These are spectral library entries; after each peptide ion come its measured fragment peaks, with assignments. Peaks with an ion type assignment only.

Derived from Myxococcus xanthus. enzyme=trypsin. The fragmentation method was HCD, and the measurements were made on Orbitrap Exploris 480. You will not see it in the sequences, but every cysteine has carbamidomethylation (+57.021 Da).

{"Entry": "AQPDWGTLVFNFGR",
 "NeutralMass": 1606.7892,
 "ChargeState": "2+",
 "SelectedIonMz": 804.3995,
 "Mz": [399.1683,456.1871,493.2473,640.3201,670.3165,695.8502,704.8564,739.3879,795.3996,795.8976,852.4747,953.5197,1010.5358,1196.6282,1311.6528,1408.7039],
 "relInt": [0.20,0.13,0.15,0.51,0.17,0.26,0.73,0.55,0.24,0.29,0.21,0.27,0.65,0.38,0.25,1.00],
 "annotation": ["internal-PDW","internal-PDWG","y4","y5","internal-PDWGTL","y12-18^2","y12^2","y6","p-18^2","p-17^2","y7","y8","y9","y10","y11","y12"]}
Assignment confidence: secure, 99%

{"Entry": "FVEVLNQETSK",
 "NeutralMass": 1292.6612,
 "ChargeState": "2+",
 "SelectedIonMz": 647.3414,
 "Mz": [258.1069,288.1335,335.1931,376.1859,410.2168,464.2409,475.2552,592.2916,702.3790,706.3381,819.4218,918.4865,1029.5238,1030.5135,1047.5311,1146.5973],
 "relInt": [0.04,0.08,0.11,0.45,0.06,0.16,0.12,0.11,0.05,0.45,0.69,0.49,0.15,0.10,1.00,0.06],
 "annotation": ["internal-QE","y5-17^2","y3","b3","y7^2","y4","b4","y5","b6","y6","y7","y8","y9-18","y9-17","y9","y10"]}
Assignment confidence: probable, 90%